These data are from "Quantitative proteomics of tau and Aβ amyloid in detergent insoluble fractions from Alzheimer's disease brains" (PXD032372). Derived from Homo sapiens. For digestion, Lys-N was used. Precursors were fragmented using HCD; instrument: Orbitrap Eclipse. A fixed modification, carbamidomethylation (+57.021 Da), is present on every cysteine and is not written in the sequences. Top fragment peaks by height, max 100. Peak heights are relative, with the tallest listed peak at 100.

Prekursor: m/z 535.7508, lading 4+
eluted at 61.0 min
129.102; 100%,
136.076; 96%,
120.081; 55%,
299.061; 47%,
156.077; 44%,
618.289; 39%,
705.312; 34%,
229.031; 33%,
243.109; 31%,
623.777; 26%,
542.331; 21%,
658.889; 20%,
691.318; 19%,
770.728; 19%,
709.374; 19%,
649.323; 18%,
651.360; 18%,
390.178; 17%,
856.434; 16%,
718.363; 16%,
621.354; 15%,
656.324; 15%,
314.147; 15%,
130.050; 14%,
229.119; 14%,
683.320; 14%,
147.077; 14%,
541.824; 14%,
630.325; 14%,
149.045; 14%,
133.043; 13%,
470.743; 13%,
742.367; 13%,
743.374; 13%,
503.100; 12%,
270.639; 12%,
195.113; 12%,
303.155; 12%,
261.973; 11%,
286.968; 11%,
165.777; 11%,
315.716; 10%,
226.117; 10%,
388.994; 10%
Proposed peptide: KGDSKKDDEENYLDLFSH - 0.90
Elemental formula: C92H138N24O35; Order taken from the database: K1-N11, D14-L15
Fragment assignments: y(1) (156.077) | y(2) (243.109) | y(3) (390.178) | y(5) (618.289) | b(11)(2+) (623.777) | b(12)(2+) (705.312) | b(7)-NH3 (742.367) | immonium F (120.081) | immonium Y (136.076)